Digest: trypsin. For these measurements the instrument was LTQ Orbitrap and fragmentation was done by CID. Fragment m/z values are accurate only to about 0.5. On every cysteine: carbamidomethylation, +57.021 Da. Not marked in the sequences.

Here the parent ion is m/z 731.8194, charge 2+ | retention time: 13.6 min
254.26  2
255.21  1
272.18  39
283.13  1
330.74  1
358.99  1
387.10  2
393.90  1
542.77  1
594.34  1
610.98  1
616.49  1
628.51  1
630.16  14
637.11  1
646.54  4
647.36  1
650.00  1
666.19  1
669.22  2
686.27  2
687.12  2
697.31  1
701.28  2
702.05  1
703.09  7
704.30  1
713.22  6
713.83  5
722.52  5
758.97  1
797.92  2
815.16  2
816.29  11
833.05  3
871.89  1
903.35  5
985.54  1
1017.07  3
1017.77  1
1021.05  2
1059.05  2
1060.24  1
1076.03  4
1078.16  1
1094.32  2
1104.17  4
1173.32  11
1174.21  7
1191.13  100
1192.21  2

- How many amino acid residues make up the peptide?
  The peptide is 15 residues long.

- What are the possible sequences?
  - LGGMSNSGEGGEDPR (confidence 99%)

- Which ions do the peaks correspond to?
  272.18: y2, 630.16: y6, 646.54: y13 2+, 687.12: b8-NH3, 722.52: precursor-H2O 2+, 816.29: y8, 833.05: b9, 903.35: y9, 1017.07: y10, 1059.05: b12-NH3, 1060.24: b12-NH3 M+1, 1076.03: b12, 1104.17: y11, 1173.32: b13-H2O, 1191.13: b13, 1192.21: b13 M+1

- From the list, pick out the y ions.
  y2, y6, y8, y9, y10, y11 and y13.

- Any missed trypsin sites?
  Missed sites: 0.